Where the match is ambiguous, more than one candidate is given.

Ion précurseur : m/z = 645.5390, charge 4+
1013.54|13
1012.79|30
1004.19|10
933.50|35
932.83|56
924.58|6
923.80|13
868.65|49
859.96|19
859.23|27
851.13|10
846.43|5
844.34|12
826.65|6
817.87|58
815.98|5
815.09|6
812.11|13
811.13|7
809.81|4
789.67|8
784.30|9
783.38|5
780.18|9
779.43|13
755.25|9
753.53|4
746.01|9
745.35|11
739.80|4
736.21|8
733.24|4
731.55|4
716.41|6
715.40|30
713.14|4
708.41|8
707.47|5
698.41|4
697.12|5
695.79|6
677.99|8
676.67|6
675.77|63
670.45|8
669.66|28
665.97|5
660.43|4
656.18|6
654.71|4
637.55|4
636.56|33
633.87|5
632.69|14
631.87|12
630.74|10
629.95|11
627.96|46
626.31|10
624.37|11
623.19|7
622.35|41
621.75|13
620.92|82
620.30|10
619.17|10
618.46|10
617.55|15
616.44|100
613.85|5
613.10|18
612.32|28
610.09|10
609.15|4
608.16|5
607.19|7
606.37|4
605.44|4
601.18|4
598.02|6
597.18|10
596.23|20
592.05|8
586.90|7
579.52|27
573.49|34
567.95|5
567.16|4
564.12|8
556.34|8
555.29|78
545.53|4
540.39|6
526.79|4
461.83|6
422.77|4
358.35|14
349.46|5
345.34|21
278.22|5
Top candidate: C[Carbamidomethyl]NESLC[Carbamidomethyl]HS[Phospho]PKIEVTEC[Carbamidomethyl]PIPTK, 55%; or C[Carbamidomethyl]NES[Phospho]LC[Carbamidomethyl]HSPKIEVTEC[Carbamidomethyl]PIPTK, 40%
From protein: Structural maintenance of chromosomes flexible hinge domain-containing protein 1 (Smchd1, Q6P5D8)
Observed mass: 2578.127 Da
Peak identities for the first candidate: 345.34 y3 | 358.35 y6++ | 555.29 y5 | 556.34 y5 iso1 | 620.92 parent-H3PO4++++ | 622.35 b15+++ | 715.40 y6 | 716.41 y6 iso1 | 817.87 b13++ | 844.34 y7 | 868.65 b14++ | 932.83 b15++ | 1012.79 b16++ or b17-H3PO4++

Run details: The analysed material came from Mus musculus. The study asks whether chitinase-like protein 3 (CHIL3), secreted by endothelial colony-forming cells, acts as a niche factor for neural stem cells. Mouse secondary neurospheres were cultured with recombinant CHIL3 or with control medium plus FGF-2 and EGF for 3 or 7 days, and their phosphoproteomes were compared by label-free nanoLC-MS/MS. Recorded for this sample: material: secondary neurospheres (neural stem cells). Proteolysis: trypsin. MS/MS acquired on LTQ Orbitrap. Fragment m/z values are accurate only to about 0.5.